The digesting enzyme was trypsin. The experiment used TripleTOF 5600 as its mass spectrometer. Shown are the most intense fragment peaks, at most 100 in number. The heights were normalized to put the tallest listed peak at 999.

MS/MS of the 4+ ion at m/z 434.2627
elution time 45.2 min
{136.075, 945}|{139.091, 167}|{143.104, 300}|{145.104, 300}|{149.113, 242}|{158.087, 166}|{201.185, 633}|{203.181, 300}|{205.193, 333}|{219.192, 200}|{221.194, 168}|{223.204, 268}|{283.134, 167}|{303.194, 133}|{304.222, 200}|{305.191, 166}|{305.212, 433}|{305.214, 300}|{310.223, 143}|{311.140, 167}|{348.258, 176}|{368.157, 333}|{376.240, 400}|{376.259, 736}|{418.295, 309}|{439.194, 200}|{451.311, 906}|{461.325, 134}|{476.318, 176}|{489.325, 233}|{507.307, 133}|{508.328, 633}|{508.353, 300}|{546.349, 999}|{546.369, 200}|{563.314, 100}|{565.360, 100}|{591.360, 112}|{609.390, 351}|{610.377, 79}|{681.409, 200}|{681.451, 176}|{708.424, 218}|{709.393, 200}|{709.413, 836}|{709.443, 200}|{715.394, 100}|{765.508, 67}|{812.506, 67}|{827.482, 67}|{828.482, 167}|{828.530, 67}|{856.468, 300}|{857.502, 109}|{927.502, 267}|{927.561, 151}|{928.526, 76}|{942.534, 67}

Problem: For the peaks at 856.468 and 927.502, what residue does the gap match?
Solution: With a residue mass of 71.037, alanine (A) matches the gap of 71.034.

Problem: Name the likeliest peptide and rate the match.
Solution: [iTRAQ8plex]-ALGYFAVVTGK[iTRAQ8plex]
Confidence: 0.98

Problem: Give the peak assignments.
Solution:
m/z 451.311: y1
m/z 508.328: y2
m/z 609.390: y3
m/z 305.191: y3++
m/z 376.240: b1
m/z 489.325: b2
m/z 546.349: b3
m/z 709.413: b4
m/z 856.468: b5
m/z 927.502: b6
m/z 591.360: y3-H2O
m/z 348.258: a1
m/z 461.325: a2
m/z 828.482: a5
m/z 368.157: int(GYF)
m/z 439.194: int(GYFA)
m/z 136.075: immonium Y

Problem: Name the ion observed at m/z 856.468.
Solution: m/z 856.468 represents b5, namely the first 5 residues (ALGYF), charge 1+.